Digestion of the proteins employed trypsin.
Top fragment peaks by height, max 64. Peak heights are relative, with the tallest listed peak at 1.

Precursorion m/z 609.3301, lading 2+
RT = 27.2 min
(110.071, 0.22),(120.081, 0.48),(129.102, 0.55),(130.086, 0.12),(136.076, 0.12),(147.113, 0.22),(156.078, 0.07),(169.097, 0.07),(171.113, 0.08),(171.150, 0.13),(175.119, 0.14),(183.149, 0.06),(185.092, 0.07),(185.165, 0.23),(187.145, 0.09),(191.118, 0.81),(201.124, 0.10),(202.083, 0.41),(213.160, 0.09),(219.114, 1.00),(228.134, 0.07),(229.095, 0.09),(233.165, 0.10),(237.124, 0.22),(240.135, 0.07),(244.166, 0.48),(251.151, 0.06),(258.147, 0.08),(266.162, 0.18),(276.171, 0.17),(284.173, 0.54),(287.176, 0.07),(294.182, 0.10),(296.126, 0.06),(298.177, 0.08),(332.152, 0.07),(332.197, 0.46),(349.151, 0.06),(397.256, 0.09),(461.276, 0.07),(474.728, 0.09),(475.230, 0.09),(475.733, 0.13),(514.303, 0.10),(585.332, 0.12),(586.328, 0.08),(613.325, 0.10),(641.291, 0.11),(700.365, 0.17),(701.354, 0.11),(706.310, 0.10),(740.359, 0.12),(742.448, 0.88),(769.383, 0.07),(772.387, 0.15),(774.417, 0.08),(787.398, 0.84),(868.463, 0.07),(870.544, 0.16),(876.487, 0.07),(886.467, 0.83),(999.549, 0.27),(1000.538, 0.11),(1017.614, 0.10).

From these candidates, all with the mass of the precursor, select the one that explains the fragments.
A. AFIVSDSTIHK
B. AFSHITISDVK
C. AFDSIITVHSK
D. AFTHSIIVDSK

The peptide is AFIVSDSTIHK (A).

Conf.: confident
Marked peaks:
imm. H: 110.071
imm. F: 120.081
y1-18: 129.102
y1-17: 130.086
y1: 147.113
internal IV-28: 185.165
a2: 191.118
internal IV: 213.160
b2: 219.114
internal IH: 251.151
y2-18: 266.162
y2: 284.173
b3: 332.197
y3: 397.256
y5: 585.332
y6: 700.365
y7-18: 769.383
y7: 787.398
y8-18: 868.463
y8: 886.467
y9: 999.549